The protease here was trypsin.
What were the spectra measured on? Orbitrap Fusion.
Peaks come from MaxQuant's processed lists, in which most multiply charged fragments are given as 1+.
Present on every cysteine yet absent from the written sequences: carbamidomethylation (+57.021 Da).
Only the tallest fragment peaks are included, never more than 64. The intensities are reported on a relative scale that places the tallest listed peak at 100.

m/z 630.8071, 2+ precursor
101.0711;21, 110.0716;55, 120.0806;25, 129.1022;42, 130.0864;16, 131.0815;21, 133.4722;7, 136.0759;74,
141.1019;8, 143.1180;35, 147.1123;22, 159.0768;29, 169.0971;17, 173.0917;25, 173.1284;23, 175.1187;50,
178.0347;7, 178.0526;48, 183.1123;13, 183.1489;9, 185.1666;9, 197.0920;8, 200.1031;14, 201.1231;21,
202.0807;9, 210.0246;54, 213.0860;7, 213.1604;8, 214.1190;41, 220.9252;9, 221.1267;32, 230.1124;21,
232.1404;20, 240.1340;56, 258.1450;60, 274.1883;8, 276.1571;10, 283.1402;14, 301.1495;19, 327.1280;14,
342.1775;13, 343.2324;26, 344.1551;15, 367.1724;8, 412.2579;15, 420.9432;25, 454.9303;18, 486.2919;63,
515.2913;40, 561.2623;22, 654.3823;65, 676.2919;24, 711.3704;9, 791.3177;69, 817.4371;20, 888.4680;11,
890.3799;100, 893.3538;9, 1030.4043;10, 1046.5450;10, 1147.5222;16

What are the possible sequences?
- LSGIVDDEAEGR, almost certain, 99%

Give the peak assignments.
a(2) (173.1284) | y(1) (175.1187) | b(2)-H2O (183.1123) | b(2) (201.1231) | y(2) (232.1404) | b(3)-H2O (240.1340) | b(3) (258.1450) | y(3)-NH3 (344.1551) | y(5) (561.2623) | y(6) (676.2919) | y(7) (791.3177) | y(8) (890.3799) | y(11) (1147.5222)

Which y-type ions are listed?
y1, y2, y5, y6, y7, y8 and y11.

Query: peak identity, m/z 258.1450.
The ion b(3) gives the peak at m/z 258.1450; it corresponds to the first 3 residues (LSG), charge 1+.